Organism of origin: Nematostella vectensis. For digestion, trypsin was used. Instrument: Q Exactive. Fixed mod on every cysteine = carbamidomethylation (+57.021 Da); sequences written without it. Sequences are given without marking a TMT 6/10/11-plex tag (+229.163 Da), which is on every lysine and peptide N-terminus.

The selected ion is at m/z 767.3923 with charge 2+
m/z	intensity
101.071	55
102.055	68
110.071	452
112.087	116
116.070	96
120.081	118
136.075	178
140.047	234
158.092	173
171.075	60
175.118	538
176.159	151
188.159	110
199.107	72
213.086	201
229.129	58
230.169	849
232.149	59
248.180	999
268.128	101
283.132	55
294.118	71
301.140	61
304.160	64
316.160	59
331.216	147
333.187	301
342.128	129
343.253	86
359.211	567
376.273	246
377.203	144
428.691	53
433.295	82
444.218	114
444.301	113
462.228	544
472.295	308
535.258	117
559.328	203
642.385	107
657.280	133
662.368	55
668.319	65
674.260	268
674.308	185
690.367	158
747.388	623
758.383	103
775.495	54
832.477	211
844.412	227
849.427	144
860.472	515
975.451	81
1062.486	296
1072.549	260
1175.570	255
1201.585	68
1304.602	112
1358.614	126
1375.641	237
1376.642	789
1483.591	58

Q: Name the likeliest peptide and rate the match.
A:
- EISMGIPDESAR: 99%

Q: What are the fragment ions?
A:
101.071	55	?
102.055	68	immonium E
110.071	452	?
112.087	116	immonium R-NH3
116.070	96	?
120.081	118	?
136.075	178	?
140.047	234	?
158.092	173	y1-NH3
171.075	60	?
175.118	538	y1
176.159	151	?
188.159	110	?
199.107	72	?
213.086	201	int(PD)
229.129	58	y2-NH3
230.169	849	cleaved tag
232.149	59	?
248.180	999	?
268.128	101	?
283.132	55	?
294.118	71	?
301.140	61	?
304.160	64	?
316.160	59	y3-NH3
331.216	147	a1
333.187	301	y3
342.128	129	int(PDE)
343.253	86	?
359.211	567	b1
376.273	246	?
377.203	144	?
428.691	53	?
433.295	82	?
444.218	114	y4-H2O
444.301	113	a2
462.228	544	y4
472.295	308	b2
535.258	117	?
559.328	203	b3
642.385	107	?
657.280	133	y6-NH3
662.368	55	a4
668.319	65	?
674.260	268	?
674.308	185	y6
690.367	158	b4
747.388	623	b5
758.383	103	precursor-H2O++
775.495	54	?
832.477	211	a6
844.412	227	y8
849.427	144	?
860.472	515	b6
975.451	81	y9
1062.486	296	y10
1072.549	260	b8
1175.570	255	y11
1201.585	68	b9
1304.602	112	?
1358.614	126	?
1375.641	237	?
1376.642	789	?
1483.591	58	?

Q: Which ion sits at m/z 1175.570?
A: The peak at m/z 1175.570 comes from y11, that is, the last 11 residues (ISMGIPDESAR), charge 1+.

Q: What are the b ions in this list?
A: b1, b2, b3, b4, b5, b6, b8 and b9.

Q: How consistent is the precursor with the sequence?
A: Referenced to the computed m/z of 767.3927, the error is -0.5 ppm.

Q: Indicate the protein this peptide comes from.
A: AAA+ ATPase domain-containing protein (NEMVEDRAFT_v1g171694, A7SKV3), residues 145 to 156; the same sequence is also encoded elsewhere (other genes: 1).